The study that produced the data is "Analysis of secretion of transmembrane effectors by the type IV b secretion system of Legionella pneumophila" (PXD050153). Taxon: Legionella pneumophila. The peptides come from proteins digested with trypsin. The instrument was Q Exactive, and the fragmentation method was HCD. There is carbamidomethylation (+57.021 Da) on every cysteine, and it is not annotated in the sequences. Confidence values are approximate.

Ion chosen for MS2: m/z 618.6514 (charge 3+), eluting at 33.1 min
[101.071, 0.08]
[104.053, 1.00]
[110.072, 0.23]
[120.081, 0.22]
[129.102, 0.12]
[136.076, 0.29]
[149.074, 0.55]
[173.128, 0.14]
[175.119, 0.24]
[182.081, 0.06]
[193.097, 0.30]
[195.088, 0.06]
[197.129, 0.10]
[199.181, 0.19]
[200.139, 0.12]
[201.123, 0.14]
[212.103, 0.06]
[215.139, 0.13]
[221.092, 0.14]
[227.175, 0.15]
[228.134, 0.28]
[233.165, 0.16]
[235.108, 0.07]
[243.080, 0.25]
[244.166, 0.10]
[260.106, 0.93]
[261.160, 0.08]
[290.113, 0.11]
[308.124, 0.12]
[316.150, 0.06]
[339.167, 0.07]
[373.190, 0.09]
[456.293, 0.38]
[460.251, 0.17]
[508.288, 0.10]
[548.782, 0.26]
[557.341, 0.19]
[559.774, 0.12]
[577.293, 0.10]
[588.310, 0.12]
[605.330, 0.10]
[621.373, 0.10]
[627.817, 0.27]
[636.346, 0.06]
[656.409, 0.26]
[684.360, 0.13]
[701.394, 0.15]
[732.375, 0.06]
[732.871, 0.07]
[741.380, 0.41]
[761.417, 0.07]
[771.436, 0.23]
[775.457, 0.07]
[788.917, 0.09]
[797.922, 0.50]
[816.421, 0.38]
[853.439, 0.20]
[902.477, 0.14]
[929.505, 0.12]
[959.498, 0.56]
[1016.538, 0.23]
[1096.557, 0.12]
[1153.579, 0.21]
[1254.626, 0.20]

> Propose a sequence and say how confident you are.
MQINITGHGMDVTPALR
Conf.: very strong, 99%

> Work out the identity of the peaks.
immonium M (104.053), b2 (260.106), y9 (959.498), y15^2+ (797.922), y14^2+ (741.380), y4 (456.293), int IN (228.134), y12^2+ (627.817), y10^2+ (548.782), y6 (656.409), b2-NH3 (243.080), y1 (175.119), y7 (771.436), immonium H (110.072), y11 (1153.579), y16-NH3^2+ (853.439), y12 (1254.626), y5 (557.341), int VT-CO (173.128), int VT (201.123), y8 (902.477), y13^2+ (684.360), int IT (215.139), int IN-CO (200.139), y10 (1096.557), y11^2+ (577.293), int IT-H2O (197.129), b3 (373.190), y15-H2O^2+ (788.917), immonium Q (101.071), y14-NH3^2+ (732.871), int GH (195.088), int DVT (316.150), y14-H2O^2+ (732.375)

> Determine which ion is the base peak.
Assignment for m/z 104.053: immonium M, i.e. the immonium ion of methionine.

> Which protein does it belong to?
Ribosome hibernation promoting factor (hpf, A0A129A307), residues 1 to 17 (shared; other genes: 1).

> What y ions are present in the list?
y1, y4, y5, y6, y7, y8, y9, y10, y11, y12, y13, y14 and y15.

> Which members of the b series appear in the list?
b2 and b3.